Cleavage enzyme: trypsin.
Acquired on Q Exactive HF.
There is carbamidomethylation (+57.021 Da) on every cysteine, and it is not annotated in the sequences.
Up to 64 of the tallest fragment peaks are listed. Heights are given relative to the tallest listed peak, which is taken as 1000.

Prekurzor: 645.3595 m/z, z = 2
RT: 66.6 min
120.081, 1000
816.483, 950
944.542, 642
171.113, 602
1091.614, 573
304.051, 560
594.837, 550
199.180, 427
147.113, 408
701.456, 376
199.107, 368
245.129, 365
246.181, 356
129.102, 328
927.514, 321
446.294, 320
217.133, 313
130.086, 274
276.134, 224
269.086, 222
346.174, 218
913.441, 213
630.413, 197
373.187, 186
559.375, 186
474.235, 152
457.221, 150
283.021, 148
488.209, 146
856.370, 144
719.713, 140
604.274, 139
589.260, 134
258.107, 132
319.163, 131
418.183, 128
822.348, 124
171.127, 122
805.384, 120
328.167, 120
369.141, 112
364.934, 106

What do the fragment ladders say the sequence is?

Neutral precursor mass: 1288.704 Da, from m/z 645.3595 at charge 2+.

For the y series, read from the C-terminus and start from water plus a proton (19.018):
y1 147.113: +128.095 = K
y2 246.181: +99.068 = V
y4 446.294: +200.113 = a gap, perhaps L/I + S, or T + V
y5 559.375: +113.081 = L/I
y6 630.413: +71.038 = A
y7 701.456: +71.043 = A
y8 816.483: +115.027 = D
y9 944.542: +128.059 = Q
y10 1091.614: +147.072 = F
MH+ minus the last y ion: 198.10 = a gap, perhaps P + T

b ions, from the N-terminus, starting at a proton (1.007):
b2 199.107: +198.100 = a gap, perhaps P + T
b3 346.174: +147.067 = F
b4 474.235: +128.061 = Q
b5 589.260: +115.025 = D

Result: [gap 198.100]FQDAAL[gap 200.113]VK, incomplete where a mass is shown. Any L could be I.

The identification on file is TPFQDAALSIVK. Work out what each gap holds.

198.100: TP, 198.100 by calculation
200.113: SI, 200.116 by calculation
Its calculated mass is 1288.703 Da, and the precursor gives 1288.704.

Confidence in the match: confident, 99%
Interpreted peaks:
120.081	F immonium
816.483	y8
944.542	y9
171.113	a2
1091.614	y10
594.837	y11 2+
147.113	y1
701.456	y7
199.107	b2
245.129	PF internal
246.181	y2
129.102	y1-H2O
927.514	y9-NH3
446.294	y4
217.133	PF-CO internal
130.086	y1-NH3
276.134	FQ internal
346.174	b3
913.441	b9-H2O
630.413	y6
373.187	PFQ internal
559.375	y5
474.235	b4
589.260	b5
258.107	DAA internal
328.167	b3-H2O